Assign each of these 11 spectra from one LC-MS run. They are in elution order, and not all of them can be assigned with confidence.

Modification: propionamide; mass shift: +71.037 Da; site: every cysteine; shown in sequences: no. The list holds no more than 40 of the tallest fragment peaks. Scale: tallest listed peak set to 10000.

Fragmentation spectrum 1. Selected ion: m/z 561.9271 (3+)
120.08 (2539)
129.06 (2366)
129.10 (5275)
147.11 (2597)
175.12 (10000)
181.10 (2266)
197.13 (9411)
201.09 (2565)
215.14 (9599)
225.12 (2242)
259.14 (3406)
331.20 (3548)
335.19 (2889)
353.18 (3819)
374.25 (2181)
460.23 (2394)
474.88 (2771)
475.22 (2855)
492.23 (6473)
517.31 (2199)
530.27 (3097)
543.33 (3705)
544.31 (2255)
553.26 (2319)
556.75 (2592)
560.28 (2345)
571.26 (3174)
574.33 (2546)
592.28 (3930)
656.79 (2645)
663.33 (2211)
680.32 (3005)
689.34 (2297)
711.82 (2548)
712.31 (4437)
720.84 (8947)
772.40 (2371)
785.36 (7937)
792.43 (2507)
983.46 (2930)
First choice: EIQEAEFM[Oxidation]DEAAKR selected as M+1 (99%)
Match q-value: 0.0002
Peak assignments:
175.12  y1
215.14  a2
492.23  y8++
712.31  y12-NH3++
592.28  y10++
353.18  b3-H2O
571.26  b5
983.46  y8
656.79  y11++
556.75  y9++
201.09  int. EA
711.82  y12-H2O++
574.33  y5
120.08  imm(F)
460.23  y8-CH4SO++
772.40  y7-CH4SO
560.28  y10-CH4SO++
553.26  b5-H2O
225.12  b2-H2O
374.25  y3

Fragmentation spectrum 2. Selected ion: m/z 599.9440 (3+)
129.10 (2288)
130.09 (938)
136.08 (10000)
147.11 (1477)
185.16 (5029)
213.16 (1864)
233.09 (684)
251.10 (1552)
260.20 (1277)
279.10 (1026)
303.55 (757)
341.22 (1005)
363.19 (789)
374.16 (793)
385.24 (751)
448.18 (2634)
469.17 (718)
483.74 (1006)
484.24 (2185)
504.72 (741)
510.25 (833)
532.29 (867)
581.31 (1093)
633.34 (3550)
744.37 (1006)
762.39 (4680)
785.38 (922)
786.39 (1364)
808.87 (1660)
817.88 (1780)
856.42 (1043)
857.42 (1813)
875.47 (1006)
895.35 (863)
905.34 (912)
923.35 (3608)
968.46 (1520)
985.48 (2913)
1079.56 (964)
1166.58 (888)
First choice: YDTDHSGFIETEE[Methyl]LK (80%) / YDTDHSGFIETE[Methyl]ELK (10%)
The doubt is over which residue is modified.
Peak assignments (top candidate):
136.08  imm(Y)
762.39  y6
923.35  b8
633.34  y5
129.10  y1-H2O
817.88  y14++
808.87  y14-H2O++
251.10  a2
147.11  y1
260.20  y2
279.10  b2
744.37  y6-H2O
875.47  y7
1079.56  y9
130.09  y1-NH3
905.34  b8-H2O
1166.58  y10
532.29  y4
374.16  int. TEE[Methyl]
385.24  y3-H2O

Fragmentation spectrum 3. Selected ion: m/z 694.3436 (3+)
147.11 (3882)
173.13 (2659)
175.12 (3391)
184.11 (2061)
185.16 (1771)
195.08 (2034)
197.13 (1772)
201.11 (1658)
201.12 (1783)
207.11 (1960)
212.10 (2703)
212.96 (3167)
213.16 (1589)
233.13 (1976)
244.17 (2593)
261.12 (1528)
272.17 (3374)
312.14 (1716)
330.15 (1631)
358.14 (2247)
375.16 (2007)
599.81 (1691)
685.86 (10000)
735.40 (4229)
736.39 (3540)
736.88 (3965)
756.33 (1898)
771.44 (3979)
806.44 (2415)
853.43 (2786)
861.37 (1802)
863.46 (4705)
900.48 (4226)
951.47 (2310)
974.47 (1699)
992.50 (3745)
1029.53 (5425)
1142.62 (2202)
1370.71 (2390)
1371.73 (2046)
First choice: NPYSFTPMLEEGTGGKVPR selected as M+1 (99%)
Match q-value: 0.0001
Peak assignments:
685.86  y13++
1029.53  y10
900.48  y9
771.44  y8
736.39  y14++
175.12  y1
272.17  y2
853.43  y16++
212.10  b2
1370.71  y13
358.14  b3-NH3
1142.62  y11
184.11  a2
195.08  b2-NH3
375.16  b3
233.13  int. PY-CO
197.13  int. VP
312.14  int. TPM-H2O
974.47  y18-H2O++
330.15  int. TPM
261.12  int. PY

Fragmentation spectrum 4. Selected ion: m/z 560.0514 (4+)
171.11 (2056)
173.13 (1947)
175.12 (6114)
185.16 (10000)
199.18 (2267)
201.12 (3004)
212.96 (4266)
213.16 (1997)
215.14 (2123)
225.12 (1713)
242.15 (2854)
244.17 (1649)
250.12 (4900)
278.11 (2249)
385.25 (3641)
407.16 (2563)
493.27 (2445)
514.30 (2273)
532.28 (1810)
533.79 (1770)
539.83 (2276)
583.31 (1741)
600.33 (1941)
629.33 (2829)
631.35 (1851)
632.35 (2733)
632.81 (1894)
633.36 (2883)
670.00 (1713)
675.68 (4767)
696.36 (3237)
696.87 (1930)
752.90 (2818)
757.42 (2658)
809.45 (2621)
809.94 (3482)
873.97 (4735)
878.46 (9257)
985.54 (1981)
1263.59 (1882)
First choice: VINYELIKYDVEKDEPIR selected as M+1 (95%)
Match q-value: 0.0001
Peak assignments:
185.16  a2
175.12  y1
873.97  y14++
385.25  y3
809.94  y13++ isotope
696.36  y11++
629.33  y5
752.90  y12++
757.42  y6
809.45  y13++
407.16  int. NYE
493.27  y8++
514.30  y4
213.16  b2
985.54  y8

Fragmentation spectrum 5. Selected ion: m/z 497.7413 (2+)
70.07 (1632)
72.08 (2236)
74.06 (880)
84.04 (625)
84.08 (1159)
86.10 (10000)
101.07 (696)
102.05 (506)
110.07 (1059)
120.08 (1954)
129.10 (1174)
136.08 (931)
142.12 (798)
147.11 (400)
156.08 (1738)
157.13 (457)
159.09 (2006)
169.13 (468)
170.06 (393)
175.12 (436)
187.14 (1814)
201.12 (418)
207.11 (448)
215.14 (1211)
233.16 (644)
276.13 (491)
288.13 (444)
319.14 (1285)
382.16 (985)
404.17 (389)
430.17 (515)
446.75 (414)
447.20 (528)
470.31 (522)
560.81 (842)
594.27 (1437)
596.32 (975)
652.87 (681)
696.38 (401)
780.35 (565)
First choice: LTWFQYH (99%)
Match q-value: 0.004
Termini: one end was not made by the enzyme
Peak assignments:
86.10  imm(L/I)
159.09  imm(W)
120.08  imm(F)
187.14  a2
156.08  y1
594.27  y4
319.14  y2
215.14  b2
110.07  imm(H)
382.16  y5-NH3++
136.08  imm(Y)
74.06  imm(T)
101.07  imm(Q)
84.04  imm(Q-NH3)
780.35  y5
447.20  y3
430.17  y3-NH3
276.13  int. FQ
288.13  int. TW

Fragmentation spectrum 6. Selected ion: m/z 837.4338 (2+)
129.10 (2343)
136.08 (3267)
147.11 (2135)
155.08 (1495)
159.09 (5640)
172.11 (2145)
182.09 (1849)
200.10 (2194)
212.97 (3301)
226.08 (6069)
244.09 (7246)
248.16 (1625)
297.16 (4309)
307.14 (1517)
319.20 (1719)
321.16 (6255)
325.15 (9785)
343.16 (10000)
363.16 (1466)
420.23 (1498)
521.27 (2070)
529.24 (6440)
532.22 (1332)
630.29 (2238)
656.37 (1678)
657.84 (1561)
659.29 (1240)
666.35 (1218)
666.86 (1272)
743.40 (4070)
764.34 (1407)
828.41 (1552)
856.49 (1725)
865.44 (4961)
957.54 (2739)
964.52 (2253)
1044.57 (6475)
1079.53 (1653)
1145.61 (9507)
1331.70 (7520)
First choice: [Formyl]-QSVWTSTISSHLATK (90%)
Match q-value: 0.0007
Peak assignments:
343.16  b3
325.15  b3-H2O
1145.61  y11
1331.70  y12
244.09  b2
1044.57  y10
529.24  b4
226.08  b2-H2O
159.09  imm(W)
743.40  y7
957.54  y9
129.10  y1-H2O
630.29  b5
147.11  y1
856.49  y8
319.20  y3
656.37  y6
248.16  y2
657.84  y12-NH3++
666.35  y12++

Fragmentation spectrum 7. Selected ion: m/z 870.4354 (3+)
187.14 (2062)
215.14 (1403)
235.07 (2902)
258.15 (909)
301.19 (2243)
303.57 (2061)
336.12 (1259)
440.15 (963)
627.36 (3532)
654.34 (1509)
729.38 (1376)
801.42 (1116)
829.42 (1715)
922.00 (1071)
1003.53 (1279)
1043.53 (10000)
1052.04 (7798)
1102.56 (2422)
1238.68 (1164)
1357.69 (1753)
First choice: AVSM[Oxidation]TPYSVGLEWKPGFDGGLPQR selected as M+1 (90%)
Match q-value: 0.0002
Peak assignments:
1043.53  y10
1052.04  y19++
627.36  y6
235.07  int. SM[Oxidation]
1102.56  y20++
1357.69  y12
1003.53  y18++
336.12  int. SM[Oxidation]T
258.15  b3

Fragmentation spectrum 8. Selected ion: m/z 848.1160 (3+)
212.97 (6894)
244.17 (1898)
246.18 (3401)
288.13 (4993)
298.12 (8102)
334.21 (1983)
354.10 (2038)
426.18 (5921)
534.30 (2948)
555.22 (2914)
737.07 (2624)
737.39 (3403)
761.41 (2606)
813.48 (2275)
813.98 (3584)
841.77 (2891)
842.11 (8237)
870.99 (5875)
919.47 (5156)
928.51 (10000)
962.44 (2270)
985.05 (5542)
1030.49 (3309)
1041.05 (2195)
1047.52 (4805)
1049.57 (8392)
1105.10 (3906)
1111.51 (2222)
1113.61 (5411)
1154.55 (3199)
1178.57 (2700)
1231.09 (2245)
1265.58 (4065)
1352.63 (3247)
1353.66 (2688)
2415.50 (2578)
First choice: EWQELDDAEKTQREPLLTLVK selected as M+1 (90%)
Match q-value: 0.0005
Peak assignments:
928.51  y16++
1049.57  y18++
842.11  parent-NH3+++
298.12  b2-H2O
426.18  b3-H2O
870.99  y15++
985.05  y17++
1113.61  y19++
288.13  a2
1105.10  y19-NH3++
246.18  y2
555.22  b4-H2O
841.77  parent-H2O+++
813.48  y14++
1041.05  y18-NH3++

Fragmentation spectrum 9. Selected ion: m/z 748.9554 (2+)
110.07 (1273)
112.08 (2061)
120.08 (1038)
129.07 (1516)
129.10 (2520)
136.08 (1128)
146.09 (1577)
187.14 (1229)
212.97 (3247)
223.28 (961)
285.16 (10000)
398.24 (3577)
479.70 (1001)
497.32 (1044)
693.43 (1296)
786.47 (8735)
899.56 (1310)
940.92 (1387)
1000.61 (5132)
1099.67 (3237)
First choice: [Formyl]-AGKLVTLPGITSLAK (35%) / AGK[Formyl]LVTLPGITSLAK (5%)
The doubt is over which residue is modified.
Peak assignments (top candidate):
285.16  b3
786.47  y8
1000.61  y10
398.24  b4
1099.67  y11
129.10  y1-H2O
129.07  a2
899.56  y9
693.43  b7-H2O
497.32  b5

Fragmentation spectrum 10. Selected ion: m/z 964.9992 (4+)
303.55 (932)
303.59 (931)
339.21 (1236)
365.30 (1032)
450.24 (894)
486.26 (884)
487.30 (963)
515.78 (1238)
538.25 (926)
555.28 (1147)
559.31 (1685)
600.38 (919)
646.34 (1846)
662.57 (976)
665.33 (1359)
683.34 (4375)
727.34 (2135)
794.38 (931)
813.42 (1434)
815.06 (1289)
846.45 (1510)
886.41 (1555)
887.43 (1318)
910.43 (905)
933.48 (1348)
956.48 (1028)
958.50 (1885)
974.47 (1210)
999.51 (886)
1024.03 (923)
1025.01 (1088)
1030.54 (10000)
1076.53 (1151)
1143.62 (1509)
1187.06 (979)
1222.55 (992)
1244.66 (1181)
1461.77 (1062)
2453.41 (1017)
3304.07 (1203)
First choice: QSEPIQPVNTWEISSLPSTTVTSETLPSSLSPSVEK selected as M+1 (85%)
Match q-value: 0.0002
Peak assignments:
1030.54  y10
683.34  b6
727.34  int. PVNTWE
646.34  y6
559.31  y5
846.45  y8
1143.62  y11
665.33  b6-H2O
933.48  y9
515.78  y10++
1244.66  y12
1076.53  b10-H2O
555.28  b5
538.25  b5-NH3
1024.03  y20++
486.26  int. PSTTV

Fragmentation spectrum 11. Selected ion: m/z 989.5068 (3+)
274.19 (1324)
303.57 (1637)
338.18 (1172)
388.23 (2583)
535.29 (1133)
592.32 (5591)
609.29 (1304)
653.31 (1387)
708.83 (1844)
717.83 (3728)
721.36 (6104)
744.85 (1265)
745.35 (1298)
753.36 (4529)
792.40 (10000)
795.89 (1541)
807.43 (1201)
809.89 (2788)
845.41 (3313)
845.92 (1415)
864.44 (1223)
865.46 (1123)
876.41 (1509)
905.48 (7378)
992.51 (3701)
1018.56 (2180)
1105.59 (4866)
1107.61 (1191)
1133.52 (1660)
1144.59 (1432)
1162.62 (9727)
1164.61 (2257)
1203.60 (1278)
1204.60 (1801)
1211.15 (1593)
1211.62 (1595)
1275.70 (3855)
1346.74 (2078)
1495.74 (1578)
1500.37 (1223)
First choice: VM[Oxidation]DGTKLDWATAEALALGSLLAEGFNVR selected as M+2 (98%)
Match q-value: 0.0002
Peak assignments:
792.40  y7
1162.62  y11
905.48  y8
721.36  y6
592.32  y5
1105.59  y10
753.36  b14++
1275.70  y12
717.83  b13++
845.41  b16++
809.89  b15++
388.23  y3
1018.56  y9
1346.74  y13
708.83  b13-H2O++
1133.52  b10
876.41  b8
653.31  b12++
274.19  y2
609.29  b11-NH3++
535.29  y4

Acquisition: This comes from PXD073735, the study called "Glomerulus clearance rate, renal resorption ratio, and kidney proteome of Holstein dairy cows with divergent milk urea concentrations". Derived from Bos taurus. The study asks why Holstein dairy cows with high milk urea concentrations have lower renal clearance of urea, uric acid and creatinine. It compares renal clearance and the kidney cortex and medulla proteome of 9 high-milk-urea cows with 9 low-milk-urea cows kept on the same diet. Enzyme used for proteolysis: trypsin. Spectrometer: Q Exactive HF.